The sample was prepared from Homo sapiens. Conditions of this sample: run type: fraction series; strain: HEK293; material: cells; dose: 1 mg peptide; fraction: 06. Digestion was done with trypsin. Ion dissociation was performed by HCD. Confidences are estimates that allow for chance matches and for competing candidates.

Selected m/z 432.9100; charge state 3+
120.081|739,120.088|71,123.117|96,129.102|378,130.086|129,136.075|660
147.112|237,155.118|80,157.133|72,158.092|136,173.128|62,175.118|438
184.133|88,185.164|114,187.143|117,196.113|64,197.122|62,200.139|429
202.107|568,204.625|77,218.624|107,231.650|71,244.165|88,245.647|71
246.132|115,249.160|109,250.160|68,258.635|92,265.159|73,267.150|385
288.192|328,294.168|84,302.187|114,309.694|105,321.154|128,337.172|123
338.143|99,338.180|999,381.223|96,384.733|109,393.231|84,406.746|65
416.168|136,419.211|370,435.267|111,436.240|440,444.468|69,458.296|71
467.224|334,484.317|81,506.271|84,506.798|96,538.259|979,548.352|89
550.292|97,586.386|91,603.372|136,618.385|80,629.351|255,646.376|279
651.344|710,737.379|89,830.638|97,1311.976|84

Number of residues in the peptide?
Residues: 10.

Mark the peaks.
y_1 +R at 175.118 | y_2 +Y at 338.180 | y_3 +E at 467.224 | y_4 +A at 538.259 | y_5 +L at 651.344 | b_2 +[Carbamyl]-HR at 337.172 | b_3 +V at 436.240 | b_3 2+ at 218.624 | b_4 2+ +P at 267.150 | b_5 +L at 646.376 | y_1-NH3 at 158.092 | y_2-NH3 at 321.154 | b_3-NH3 at 419.211 | b_4-NH3 2+ at 258.635 | b_5-NH3 at 629.351 | b_7-H2O 2+ at 406.746 | a_5 at 618.385 | imm(Y) at 136.075

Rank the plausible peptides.
[Carbamyl]-HRVPLLAEYR
How sure: secure

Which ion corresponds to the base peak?
m/z 338.180 is identified as y_2, representing the last 2 residues (YR), charge 1+.

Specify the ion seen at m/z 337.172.
Peak at m/z 337.172, assigned b_2: the first 2 residues (HR), charge 1+.

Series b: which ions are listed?
b2, b3, b4 and b5.